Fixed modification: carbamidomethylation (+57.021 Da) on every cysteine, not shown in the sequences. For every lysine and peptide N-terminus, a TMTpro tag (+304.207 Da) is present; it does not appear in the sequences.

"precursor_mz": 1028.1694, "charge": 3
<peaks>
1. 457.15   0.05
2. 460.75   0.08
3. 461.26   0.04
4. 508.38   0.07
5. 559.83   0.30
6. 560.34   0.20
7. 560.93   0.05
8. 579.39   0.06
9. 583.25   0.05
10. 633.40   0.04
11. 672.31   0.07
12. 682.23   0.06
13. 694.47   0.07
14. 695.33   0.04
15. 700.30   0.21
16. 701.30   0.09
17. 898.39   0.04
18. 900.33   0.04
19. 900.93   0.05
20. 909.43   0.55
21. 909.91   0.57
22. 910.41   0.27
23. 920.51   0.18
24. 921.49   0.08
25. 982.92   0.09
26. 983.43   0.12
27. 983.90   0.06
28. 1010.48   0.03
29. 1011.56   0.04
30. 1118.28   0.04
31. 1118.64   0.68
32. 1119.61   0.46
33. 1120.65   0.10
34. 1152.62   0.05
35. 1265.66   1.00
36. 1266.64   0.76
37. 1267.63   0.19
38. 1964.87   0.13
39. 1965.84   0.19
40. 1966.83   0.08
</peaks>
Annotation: y2 508.38; y3 579.39; y4 694.47; y6 920.51; y6++ 460.75; y8 1118.64; y8++ 559.83; y15++ 909.91; b7 1152.62; b8 1265.66; b8++ 633.40; b15 1964.87; b15++ 983.43; y11-H2O++ 672.31; a6 1010.48; y6 M+1 921.49; y8 M+1 1119.61; b8 M+1 1266.64
Sequence: EFNLDDNIPEDDSGVPTPEDAGK - probable
Mods: only the fixed ones
Elemental formula: C120[13C]14H206N28[15N]4O50
Calculated mass: 3081.4912 Da
Precursor mass error: -1.6 ppm
Cleavages seen: 7 of 22
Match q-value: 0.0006
Protein's organism: Homo sapiens
Measured neutral mass: 3081.486 Da

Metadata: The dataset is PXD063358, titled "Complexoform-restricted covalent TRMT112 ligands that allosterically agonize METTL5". The biological source of the sample is Homo sapiens. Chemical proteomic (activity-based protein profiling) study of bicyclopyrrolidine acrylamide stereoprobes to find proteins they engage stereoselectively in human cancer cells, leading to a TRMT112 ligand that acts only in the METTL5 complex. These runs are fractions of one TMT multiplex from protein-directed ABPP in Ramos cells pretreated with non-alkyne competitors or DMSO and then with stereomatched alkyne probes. Experimental condition: strain: Ramos; material: cells; extract: streptavidin enrichment of probe-labelled proteins (protein-directed ABPP); method: TMT multiplex, MS3, Orbitrap; multiplexed conditions: DMSO or competitors FWG-1A, FWG-1B, FWG-2A, FWG-2B (50 µM, 3 h) followed by alkyne probes FWG-3A, FWG-3B, FWG-4A, FWG-4B (10 µM, 1 h); fraction: 04. Protease for the digest: trypsin. Fragmentation used: CID. Fragment m/z values are accurate only to about 0.5.